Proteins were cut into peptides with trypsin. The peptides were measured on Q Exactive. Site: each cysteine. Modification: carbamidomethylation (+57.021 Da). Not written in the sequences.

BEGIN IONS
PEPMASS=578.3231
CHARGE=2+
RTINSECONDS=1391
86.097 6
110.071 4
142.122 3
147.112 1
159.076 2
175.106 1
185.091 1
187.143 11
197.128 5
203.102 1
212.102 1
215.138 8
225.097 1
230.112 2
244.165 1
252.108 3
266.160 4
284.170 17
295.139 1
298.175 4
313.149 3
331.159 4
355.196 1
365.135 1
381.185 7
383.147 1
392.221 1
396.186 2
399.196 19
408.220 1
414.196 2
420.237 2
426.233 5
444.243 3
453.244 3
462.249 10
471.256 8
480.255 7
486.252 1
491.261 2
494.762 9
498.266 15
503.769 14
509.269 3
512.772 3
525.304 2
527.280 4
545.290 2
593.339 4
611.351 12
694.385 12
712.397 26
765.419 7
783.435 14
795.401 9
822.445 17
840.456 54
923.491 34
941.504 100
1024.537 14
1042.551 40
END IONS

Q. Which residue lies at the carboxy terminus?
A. Lysine, i.e. K.

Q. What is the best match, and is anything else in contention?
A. ITTGATIVN(+0.98)HK
Certainty: near certain, 99%

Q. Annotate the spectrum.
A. 86.10 (imm L/I), 110.07 (imm H), 147.11 (y1), 159.08 (int TG), 175.11 (int TT-CO), 185.09 (int TT-H2O), 187.14 (a2), 197.13 (b2-H2O), 203.10 (int TT), 212.10 (int TGA-H2O), 215.14 (b2), 230.11 (int TGA), 266.16 (y2-H2O), 284.17 (y2), 298.18 (b3-H2O), 331.16 (int TTGA), 355.20 (b4-H2O), 381.19 (y3-H2O), 392.22 (y7++), 399.20 (y3), 426.23 (b5-H2O), 444.24 (b5), 462.25 (y9-H2O++), 471.26 (y9++), 480.26 (y4-H2O), 498.27 (y4), 512.77 (y10-H2O++), 527.28 (b6-H2O), 545.29 (b6), 611.35 (y5), 694.39 (y6-H2O), 712.40 (y6), 765.42 (y7-H2O), 783.44 (y7), 822.45 (y8-H2O), 840.46 (y8), 923.49 (y9-H2O), 941.50 (y9), 1024.54 (y10-H2O), 1042.55 (y10)

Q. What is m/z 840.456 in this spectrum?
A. The m/z 840.456 peak is y8, meaning the last 8 residues (GATIVNHK), charge 1+.

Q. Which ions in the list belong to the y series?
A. y1, y2, y3, y4, y5, y6, y7, y8, y9 and y10.

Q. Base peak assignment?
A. m/z 941.504 is due to y9, that is, the last 9 residues (TGATIVNHK), charge 1+.